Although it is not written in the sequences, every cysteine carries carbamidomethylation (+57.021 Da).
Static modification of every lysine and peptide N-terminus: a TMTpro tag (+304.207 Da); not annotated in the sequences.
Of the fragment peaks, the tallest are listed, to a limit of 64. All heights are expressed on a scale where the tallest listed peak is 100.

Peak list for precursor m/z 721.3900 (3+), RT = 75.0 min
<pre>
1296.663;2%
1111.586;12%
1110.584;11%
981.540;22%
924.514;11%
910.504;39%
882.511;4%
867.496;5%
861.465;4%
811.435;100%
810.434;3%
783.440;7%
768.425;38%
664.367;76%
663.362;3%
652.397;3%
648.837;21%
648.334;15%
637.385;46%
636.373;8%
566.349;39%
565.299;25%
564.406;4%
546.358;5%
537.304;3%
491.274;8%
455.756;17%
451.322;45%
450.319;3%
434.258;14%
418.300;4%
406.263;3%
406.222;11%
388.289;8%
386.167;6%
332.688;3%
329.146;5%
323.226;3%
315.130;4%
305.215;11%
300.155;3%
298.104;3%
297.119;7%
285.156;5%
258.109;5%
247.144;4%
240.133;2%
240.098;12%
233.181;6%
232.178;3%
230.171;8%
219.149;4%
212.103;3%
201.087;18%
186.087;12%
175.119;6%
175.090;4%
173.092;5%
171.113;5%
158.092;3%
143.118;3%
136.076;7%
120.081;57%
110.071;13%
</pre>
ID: EMVFVAEQGVMADK
Assignment confidence: very strong
Mods: only the fixed ones
Calculated monoisotopic mass: 2161.1408 Da
Error: +3.4 ppm
Intensity explained: 80%
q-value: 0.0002
Protein match: SH3 domain-binding protein 5-like (SH3BP5L, Q7L8J4)
Protein's organism: Homo sapiens
Residues the ladder does not order: none
Ion assignments:
451.322,y1
566.349,y2
637.385,y3
768.425,y4
867.496,y5
924.514,y6
434.258,b1
565.299,b2
664.367,b3
811.435,b4
910.504,b5
981.540,b6
1110.584,b7
406.263,a1
537.304,a2
636.373,a3
783.440,a4
882.511,a5
143.118,internal VA-CO
158.092,internal QG-CO
171.113,internal VA
173.092,internal AE-CO
186.087,internal QG
201.087,internal AE
219.149,internal VF-CO
240.098,internal EQ-H2O
247.144,internal VF
258.109,internal EQ
285.156,internal QGV
297.119,internal EQG-H2O
300.155,internal VAE
315.130,internal EQG
329.146,internal AEQ
386.167,internal AEQG
120.081,Imm-F
305.215,whole tag
1111.586,b7 isotope

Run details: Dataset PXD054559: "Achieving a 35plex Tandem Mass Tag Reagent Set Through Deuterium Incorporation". The sample analysed here came from Homo sapiens. Sample conditions: material: cells. Proteins were digested with trypsin. The data were collected using HCD fragmentation.